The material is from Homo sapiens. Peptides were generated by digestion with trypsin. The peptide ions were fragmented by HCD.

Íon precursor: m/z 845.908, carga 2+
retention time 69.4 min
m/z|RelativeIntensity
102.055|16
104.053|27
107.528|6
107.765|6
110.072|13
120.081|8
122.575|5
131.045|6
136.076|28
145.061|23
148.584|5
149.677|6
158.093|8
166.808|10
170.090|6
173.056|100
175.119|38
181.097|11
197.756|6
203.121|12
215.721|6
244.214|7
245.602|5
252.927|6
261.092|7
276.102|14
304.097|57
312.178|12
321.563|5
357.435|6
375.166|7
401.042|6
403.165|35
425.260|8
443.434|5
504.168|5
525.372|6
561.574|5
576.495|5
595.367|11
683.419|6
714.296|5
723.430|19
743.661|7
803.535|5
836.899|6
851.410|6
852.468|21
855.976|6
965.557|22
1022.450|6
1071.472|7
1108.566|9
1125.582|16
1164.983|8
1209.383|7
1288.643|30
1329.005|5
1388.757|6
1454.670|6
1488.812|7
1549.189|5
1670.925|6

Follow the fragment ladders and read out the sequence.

The precursor's neutral mass is 1689.801 Da, given m/z 845.908 and charge 2+.

y ions, from the C-terminus, starting at water plus a proton (19.018):
y1 175.119: +156.101 = R
y2 312.178: +137.059 = H
y3 425.260: +113.082 = L/I
y5 595.367: +170.107 = a gap that fits A + V, or G + L/I (order open)
y6 723.430: +128.063 = Q
y7 852.468: +129.038 = E
y8 965.557: +113.089 = L/I
y9 1125.582: +160.025 = C(+57.02)
y10 1288.643: +163.061 = Y
Taking the last y ion from MH+ leaves 402.17 = residues not identified by this step

b ladder, read from the N-terminal end, beginning with a proton (1.007):
b 173.056: +172.049 = a gap that fits D + G (order open)
b 304.097: +131.041 = M
b 403.165: +99.068 = V

Sequence with mass gaps: [172.049]MVYC[Carbamidomethyl]LEQ[170.107]LHR. Any L could be I.

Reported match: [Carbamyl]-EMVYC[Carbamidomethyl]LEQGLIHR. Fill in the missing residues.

[Carbamyl]-E accounts for the 172.049 gap (calc. 172.048).
GL accounts for the 170.107 gap (calc. 170.106).
Peptide mass: 1689.797 Da (calculated).

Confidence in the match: almost certain
Annotation: y1 at 175.119; y2 at 312.178; y3 at 425.260; y5 at 595.367; y6 at 723.430; y7 at 852.468; y8 at 965.557; y9 at 1125.582; y10 at 1288.643; b1 at 173.056; b2 at 304.097; b3 at 403.165; y1-NH3 at 158.093; y9-NH3 at 1108.566; a1 at 145.061; a2 at 276.102; a3 at 375.166; precursor-H2O++ at 836.899; immonium E at 102.055; immonium M at 104.053; immonium H at 110.072; immonium Y at 136.076